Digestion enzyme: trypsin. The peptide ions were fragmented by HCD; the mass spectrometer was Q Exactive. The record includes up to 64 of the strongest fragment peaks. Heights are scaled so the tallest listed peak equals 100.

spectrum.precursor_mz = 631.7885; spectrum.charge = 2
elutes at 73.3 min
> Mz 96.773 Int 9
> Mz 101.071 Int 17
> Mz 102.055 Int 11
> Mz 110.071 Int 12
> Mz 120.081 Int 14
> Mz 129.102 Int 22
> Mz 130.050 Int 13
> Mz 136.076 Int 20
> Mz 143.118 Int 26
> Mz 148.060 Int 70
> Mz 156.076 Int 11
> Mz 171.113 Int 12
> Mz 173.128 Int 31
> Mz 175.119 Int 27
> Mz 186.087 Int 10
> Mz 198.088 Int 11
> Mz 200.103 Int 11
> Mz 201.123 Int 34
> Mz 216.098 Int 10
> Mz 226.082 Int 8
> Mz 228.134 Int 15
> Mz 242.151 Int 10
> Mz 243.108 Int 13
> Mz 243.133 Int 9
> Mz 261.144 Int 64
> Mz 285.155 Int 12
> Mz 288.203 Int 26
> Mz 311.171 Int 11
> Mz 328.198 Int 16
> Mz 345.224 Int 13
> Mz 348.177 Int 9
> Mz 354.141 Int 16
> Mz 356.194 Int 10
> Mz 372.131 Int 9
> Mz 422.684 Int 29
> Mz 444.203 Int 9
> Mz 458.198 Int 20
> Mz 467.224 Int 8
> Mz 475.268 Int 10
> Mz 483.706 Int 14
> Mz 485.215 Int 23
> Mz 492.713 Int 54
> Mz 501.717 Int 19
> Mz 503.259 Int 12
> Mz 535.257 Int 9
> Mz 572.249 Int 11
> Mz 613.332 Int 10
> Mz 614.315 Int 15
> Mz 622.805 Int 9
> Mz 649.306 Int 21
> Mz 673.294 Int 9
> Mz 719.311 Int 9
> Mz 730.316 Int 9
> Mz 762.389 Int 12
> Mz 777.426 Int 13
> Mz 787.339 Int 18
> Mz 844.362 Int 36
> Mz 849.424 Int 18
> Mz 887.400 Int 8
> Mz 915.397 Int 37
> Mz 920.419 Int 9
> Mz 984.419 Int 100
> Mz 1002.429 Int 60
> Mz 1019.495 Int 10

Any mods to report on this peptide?
Yes, the peptide is modified: oxidation on M1.

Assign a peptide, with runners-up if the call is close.
M(ox)SHISTGGGASLE [strong]

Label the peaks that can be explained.
- b11-H2O, 984.419
- y1, 148.060
- y2, 261.144
- b11, 1002.429
- b11-H2O^2, 492.713
- b10, 915.397
- b9, 844.362
- int IS, 201.123
- int IS-CO, 173.128
- b9^2, 422.684
- b4, 485.215
- b10^2, 458.198
- b11^2, 501.717
- b8, 787.339
- int GGGA, 243.108
- y1-H2O, 130.050
- immonium H, 110.071
- int TGG-H2O, 198.088
- immonium E, 102.055
- b5, 572.249
- int TGG, 216.098
- int GGA, 186.087
- b3, 372.131
- b6, 673.294
- y3, 348.177
- b7, 730.316
- y2-H2O, 243.133
- a10, 887.400

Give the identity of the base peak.
The ion b11-H2O gives the peak at m/z 984.419; it corresponds to the first 11 residues (MSHISTGGGAS), charge 1+ after loss of water.